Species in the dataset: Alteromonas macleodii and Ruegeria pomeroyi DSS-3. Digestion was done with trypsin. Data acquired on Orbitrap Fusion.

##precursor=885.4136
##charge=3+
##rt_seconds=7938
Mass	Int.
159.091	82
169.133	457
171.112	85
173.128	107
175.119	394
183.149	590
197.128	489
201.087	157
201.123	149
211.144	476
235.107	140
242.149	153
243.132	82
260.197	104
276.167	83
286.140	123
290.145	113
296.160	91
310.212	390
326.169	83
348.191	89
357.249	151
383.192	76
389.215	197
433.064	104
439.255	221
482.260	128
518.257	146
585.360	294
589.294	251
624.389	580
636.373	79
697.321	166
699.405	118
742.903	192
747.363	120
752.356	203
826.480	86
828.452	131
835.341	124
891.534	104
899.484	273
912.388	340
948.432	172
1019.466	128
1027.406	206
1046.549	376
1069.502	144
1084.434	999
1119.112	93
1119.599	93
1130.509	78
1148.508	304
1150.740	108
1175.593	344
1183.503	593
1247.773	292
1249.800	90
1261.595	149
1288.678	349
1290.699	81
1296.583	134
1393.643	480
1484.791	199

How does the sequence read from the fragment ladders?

Taking the precursor at m/z 885.4136 with its charge of 3+, we get a neutral mass of 2653.219 Da.

y fragments, read from the C-terminus, starting with one water and one proton (19.018):
y1 175.119: +156.101 = R
y2 290.145: +115.026 = D
y4 518.257: +228.112 = a mass that would fit D + L/I, or E + V, or M + P
y5 589.294: +71.037 = A
y6 752.356: +163.062 = Y
y7 912.388: +160.032 = C(+57.02)
y8 1027.406: +115.018 = D
y9 1084.434: +57.028 = G
y10 1183.503: +99.069 = V
y11 1296.583: +113.080 = L/I
y12 1393.643: +97.060 = P
MH+ - last y ion: 1260.58 = a gap of unknown composition

b series, reading in from the N-terminus, initial value a proton (1.007):
b ion 242.149: +241.142 = a mass that would fit L/I + Q
b ion 389.215: +147.066 = F
b ion 835.341: +446.126 = a gap of unknown composition
b ion 948.432: +113.091 = L/I
b ion 1019.466: +71.034 = A
b ion 1148.508: +129.042 = E
b ion 1261.595: +113.087 = L/I

These steps get as far as [241.142 Da]F[446.126 Da]LAELPLVGDC[+57.0215]YA[228.112 Da]DR, leaving the gaps open. L is written for L/I.

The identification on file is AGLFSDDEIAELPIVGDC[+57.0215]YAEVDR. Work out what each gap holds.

AGL weighs 241.143, for the gap of 241.142.
SDDE weighs 446.129, for the gap of 446.126.
EV weighs 228.111, for the gap of 228.112.
Its calculated mass is 2653.222 Da, and the precursor gives 2653.219.

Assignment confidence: 0.99
Annotated peaks:
  175.12 y1
  242.15 b3
  290.15 y2
  310.21 internal PIV
  348.19 internal LFS
  389.22 b4
  518.26 y4
  589.29 y5
  697.32 y12^2
  752.36 y6
  835.34 b8
  912.39 y7
  948.43 b9
  1019.47 b10
  1027.41 y8
  1084.43 y9
  1130.51 b11-H2O
  1148.51 b11
  1183.50 y10
  1261.60 b12
  1296.58 y11
  1393.64 y12
Further peaks fit a co-eluting peptide: DGLPVLEFAENPDILK, charge 2, m/z 885.47; its peaks: y2 260.20, b3 286.14, b4 383.19, b5 482.26, y5 585.36, y6 699.41, y8 899.48, y9 1046.55, y10 1175.59, y11 1288.68, y13 1484.79